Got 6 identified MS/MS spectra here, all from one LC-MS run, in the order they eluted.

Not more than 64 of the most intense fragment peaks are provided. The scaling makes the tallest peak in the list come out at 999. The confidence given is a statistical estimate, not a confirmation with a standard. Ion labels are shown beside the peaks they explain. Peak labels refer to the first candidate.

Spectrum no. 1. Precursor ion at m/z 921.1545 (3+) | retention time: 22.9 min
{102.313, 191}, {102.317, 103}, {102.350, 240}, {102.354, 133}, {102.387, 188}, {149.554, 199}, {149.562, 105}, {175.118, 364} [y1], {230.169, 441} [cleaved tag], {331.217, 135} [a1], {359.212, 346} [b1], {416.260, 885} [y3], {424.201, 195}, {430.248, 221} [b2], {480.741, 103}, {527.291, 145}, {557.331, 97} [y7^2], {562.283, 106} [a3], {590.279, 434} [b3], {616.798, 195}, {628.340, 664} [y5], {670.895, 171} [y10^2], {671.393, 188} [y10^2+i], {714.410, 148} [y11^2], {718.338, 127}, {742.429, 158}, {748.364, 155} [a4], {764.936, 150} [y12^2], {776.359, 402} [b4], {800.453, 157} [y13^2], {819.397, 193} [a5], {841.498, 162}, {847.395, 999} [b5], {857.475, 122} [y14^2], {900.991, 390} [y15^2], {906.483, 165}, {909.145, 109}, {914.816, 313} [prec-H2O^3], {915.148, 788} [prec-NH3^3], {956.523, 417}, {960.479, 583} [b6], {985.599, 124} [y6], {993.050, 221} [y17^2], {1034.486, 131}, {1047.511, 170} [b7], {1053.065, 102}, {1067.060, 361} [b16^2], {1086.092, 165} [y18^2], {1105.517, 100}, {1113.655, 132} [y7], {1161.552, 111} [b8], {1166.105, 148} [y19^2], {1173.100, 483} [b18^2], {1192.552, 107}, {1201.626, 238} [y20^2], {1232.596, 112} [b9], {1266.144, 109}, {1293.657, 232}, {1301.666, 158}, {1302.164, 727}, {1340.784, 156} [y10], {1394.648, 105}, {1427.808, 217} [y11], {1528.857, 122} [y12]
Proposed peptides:
  [TMT6plex]-EAC[Carbamidomethyl]WAISNATSGGLQK[TMT6plex]PDQIR as its M+1 isotope | high, 99%
Chemical formula: C113[13C]8H196N32[15N]2O37S
Intensity explained: 70%
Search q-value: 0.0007
Observed mass: 2760.442 Da (M+1 peak)
Residues the ladder does not order: G12-L14, P17-D18, Q19-I20

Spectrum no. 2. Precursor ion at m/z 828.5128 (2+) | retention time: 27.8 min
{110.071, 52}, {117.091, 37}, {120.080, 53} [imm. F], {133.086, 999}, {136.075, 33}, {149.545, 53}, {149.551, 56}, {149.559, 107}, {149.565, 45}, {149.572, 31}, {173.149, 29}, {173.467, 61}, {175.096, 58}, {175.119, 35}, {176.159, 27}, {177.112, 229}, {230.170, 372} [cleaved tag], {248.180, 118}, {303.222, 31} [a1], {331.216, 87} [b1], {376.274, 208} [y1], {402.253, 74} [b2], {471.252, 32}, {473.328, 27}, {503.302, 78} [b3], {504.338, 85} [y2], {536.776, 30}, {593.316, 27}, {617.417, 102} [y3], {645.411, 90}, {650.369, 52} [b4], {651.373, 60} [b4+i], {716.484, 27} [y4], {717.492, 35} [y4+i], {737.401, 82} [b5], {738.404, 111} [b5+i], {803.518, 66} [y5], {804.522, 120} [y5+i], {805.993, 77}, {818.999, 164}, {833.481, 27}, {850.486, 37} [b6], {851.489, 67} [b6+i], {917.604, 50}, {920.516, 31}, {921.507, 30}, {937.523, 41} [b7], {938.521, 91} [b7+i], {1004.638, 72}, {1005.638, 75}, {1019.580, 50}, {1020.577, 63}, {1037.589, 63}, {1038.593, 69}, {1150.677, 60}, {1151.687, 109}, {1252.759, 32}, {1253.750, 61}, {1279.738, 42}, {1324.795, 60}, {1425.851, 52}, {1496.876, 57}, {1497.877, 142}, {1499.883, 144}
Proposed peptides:
  [TMT6plex]-TATFSISVLQK[TMT6plex] as its M+3 isotope | fairly high, 90%
Chemical formula: C70[13C]8H131N15[15N]2O21
Intensity explained: 34%
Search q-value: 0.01
Observed mass: 1655.011 Da (M+3 peak)
Residues the ladder does not order: none

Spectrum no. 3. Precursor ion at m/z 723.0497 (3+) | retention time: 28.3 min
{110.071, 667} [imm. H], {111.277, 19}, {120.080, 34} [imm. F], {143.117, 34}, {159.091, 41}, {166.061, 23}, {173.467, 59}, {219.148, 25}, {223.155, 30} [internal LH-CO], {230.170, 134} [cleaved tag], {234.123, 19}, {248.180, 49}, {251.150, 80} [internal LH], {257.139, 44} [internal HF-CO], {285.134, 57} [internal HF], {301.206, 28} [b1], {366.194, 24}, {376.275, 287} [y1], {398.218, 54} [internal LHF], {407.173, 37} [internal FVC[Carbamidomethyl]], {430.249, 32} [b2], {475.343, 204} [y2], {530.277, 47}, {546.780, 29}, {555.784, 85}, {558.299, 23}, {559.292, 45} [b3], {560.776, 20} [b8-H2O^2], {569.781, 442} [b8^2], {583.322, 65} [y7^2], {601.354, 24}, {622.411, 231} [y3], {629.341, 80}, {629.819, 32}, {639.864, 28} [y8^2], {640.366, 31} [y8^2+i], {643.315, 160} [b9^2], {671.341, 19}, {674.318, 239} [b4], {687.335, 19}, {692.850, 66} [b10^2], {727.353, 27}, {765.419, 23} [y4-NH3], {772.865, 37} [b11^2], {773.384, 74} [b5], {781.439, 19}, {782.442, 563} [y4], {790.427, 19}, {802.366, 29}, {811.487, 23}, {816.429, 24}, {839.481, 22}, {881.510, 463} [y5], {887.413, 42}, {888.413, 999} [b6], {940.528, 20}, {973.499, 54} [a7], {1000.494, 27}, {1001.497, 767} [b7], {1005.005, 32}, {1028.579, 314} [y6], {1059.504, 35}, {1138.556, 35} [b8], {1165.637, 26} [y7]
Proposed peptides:
  [TMT6plex]-AEEDVDLHFVC[Carbamidomethyl]FVK[TMT6plex] as its M+1 isotope | high, 99%
Chemical formula: C93[13C]8H154N20[15N]2O28S
Intensity explained: 87%
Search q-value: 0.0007
Observed mass: 2166.127 Da (M+1 peak)
Residues the ladder does not order: none

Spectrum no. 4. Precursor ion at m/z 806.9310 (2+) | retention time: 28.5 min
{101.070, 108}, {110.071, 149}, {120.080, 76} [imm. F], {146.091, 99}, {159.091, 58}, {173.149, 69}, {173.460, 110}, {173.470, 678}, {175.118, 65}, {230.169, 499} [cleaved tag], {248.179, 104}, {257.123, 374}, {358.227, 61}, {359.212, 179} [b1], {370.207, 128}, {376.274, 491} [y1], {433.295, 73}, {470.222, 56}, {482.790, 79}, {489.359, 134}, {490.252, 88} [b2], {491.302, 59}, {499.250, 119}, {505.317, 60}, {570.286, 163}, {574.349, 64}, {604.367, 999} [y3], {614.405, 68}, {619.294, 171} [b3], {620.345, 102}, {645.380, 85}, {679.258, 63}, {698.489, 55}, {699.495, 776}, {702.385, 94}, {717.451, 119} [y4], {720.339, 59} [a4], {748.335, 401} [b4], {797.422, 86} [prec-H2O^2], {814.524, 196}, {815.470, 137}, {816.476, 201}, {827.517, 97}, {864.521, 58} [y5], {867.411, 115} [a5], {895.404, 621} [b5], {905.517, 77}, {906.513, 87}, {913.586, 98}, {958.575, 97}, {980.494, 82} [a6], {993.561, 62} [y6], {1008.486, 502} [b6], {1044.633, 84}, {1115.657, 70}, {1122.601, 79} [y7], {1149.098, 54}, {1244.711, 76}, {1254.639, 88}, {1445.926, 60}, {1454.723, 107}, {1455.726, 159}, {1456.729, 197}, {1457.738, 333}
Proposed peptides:
  [TMT6plex]-EMEEFIPMK[TMT6plex] as its M+1 isotope | high, 99%
Chemical formula: C67[13C]8H120N12[15N]2O20S2
Intensity explained: 43%
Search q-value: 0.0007
Observed mass: 1611.847 Da (M+1 peak)
Residues the ladder does not order: P7-M8

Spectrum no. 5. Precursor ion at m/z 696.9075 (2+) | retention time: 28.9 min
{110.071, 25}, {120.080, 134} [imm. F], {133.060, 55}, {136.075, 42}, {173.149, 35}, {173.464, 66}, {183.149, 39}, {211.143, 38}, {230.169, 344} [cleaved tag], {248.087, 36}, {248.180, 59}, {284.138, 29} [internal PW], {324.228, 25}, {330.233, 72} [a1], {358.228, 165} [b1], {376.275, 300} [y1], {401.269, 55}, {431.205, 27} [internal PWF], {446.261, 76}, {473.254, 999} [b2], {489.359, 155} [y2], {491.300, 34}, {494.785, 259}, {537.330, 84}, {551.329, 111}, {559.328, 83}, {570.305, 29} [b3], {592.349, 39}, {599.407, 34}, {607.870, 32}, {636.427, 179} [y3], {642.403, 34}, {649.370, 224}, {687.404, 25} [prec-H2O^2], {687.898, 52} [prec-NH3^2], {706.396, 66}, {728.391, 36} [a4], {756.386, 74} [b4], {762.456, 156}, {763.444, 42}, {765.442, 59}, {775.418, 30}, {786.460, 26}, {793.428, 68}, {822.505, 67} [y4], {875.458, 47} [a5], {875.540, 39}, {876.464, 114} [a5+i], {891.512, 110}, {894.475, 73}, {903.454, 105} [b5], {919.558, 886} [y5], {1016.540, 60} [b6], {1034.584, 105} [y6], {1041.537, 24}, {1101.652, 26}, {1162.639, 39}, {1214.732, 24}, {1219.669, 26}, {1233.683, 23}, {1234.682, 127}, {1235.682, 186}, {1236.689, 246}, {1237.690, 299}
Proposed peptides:
  [TMT6plex]-QDPWFIK[TMT6plex] as its M+1 isotope | fairly high, 90%
  [TMT6plex]-QDPWFLK[TMT6plex] as its M+1 isotope | very low, 5%
Mass alone cannot separate the I and L versions.
Chemical formula: C62[13C]8H104N12[15N]2O15
Intensity explained: 56%
Observed mass: 1391.800 Da (M+1 peak)
Residues the ladder does not order: none

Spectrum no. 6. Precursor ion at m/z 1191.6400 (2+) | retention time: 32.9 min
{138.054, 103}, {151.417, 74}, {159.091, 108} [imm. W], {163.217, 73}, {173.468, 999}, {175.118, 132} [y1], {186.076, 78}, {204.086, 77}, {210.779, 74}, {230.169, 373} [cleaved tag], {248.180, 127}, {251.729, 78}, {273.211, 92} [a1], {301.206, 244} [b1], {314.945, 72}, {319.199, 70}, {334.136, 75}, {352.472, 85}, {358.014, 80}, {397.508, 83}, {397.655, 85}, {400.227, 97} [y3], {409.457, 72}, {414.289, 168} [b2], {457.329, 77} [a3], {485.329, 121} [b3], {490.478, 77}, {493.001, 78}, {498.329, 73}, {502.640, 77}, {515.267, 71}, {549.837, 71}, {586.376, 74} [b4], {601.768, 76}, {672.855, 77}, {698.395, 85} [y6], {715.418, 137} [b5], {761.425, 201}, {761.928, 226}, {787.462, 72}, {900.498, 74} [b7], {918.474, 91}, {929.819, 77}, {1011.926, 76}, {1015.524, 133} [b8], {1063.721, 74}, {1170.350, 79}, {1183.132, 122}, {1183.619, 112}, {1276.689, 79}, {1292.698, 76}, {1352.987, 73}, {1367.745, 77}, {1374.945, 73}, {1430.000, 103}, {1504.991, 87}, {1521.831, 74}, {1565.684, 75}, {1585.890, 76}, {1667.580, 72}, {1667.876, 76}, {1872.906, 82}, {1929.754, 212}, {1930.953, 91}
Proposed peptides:
  [TMT6plex]-ALATEANDWLAAQVALNPQR as its M+1 isotope | fairly high, 90%
  [TMT6plex]-ALATEANDWLAAQ[Deamidated]VALNPQR | very low, 10%
Deamidation and a 13C precursor both add about 1 Da.
Chemical formula: C102[13C]4H170N29[15N]O32
Intensity explained: 26%
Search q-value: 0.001
Observed mass: 2381.265 Da (M+1 peak)
Residues the ladder does not order: A6-N7, W9-V14, A15-N17, P18-Q19

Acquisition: Organism of origin: Thermochaetoides thermophila. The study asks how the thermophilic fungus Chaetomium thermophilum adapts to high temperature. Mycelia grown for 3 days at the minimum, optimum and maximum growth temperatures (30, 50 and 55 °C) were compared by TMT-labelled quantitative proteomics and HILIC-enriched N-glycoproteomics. Recorded for this sample: strain: CGMCC 3.17990; material: mycelium; medium: CCM medium; time: 3 days growth; temperature: 30, 50 and 55 °C mixed in one TMT set; fraction: 12. Proteolysis was carried out with trypsin. Mass spectrometer: Q Exactive Plus. Fragmentation method: HCD.